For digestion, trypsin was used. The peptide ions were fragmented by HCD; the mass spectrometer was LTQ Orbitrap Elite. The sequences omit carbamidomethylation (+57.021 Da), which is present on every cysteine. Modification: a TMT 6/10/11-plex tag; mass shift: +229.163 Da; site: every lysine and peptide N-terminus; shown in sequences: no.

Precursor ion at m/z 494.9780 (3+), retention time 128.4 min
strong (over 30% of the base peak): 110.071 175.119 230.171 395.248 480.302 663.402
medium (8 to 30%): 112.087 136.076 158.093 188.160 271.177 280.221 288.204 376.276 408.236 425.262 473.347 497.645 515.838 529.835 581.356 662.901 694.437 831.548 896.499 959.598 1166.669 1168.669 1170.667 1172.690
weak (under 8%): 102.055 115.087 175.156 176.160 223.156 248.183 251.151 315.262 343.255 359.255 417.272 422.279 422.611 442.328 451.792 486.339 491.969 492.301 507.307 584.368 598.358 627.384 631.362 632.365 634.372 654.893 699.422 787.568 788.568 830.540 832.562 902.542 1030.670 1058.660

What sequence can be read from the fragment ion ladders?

Precursor m/z = 494.9780, charge = 3+, neutral mass = 1481.912 Da.

y series | from C-terminus | start H2O + H+ (19.018):
y1 175.119: +156.101 = R
y2 288.204: +113.085 = L/I
y3 425.262: +137.058 = H
y? 581.356: +156.094 = perhaps R, or G + V (order unknown)
y? 694.437: +113.081 = L/I
y? 896.499: +202.062 = perhaps A + M, or D + S (order unknown)
Remaining mass between the last y ion and MH+: 586.42 = K(+229.16) with the terminal +229.16

The b-ion series, read from the N-terminus, with a start of 1.007 (one proton):
b? 959.598: +958.591 = a stretch that the mass alone does not identify
b? 1058.660: +99.062 = V
Taking water and the last b ion from MH+ leaves 406.25 = a stretch that the mass alone does not identify

From b 959.598, y 581.356 and the neutral mass: 57.03 = G

So far the sequence reads K<gap 202.062>LGVHLR, with masses in place of the unread parts. Any L could be I.

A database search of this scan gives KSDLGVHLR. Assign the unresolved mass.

202.062 Da is SD, whose residues add up to 202.059.
Calculated mass 1481.908 Da; observed 1481.912 Da.

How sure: 0.99
Peaks accounted for: 175.119: y1, 288.204: y2, 425.262: y3, 581.356: y5, 694.437: y6, 896.499: y8, 395.248: b3²⁺, 451.792: b4²⁺, 959.598: b5, 480.302: b5²⁺, 1058.660: b6, 529.835: b6²⁺, 598.358: b7²⁺, 158.093: y1-NH3, 271.177: y2-NH3, 408.236: y3-NH3, 507.307: y4-NH3, 1030.670: a6, 223.156: internal HL-CO, 251.151: internal HL, 110.071: imm(H), 112.087: imm(R-NH3), 230.171: intact tag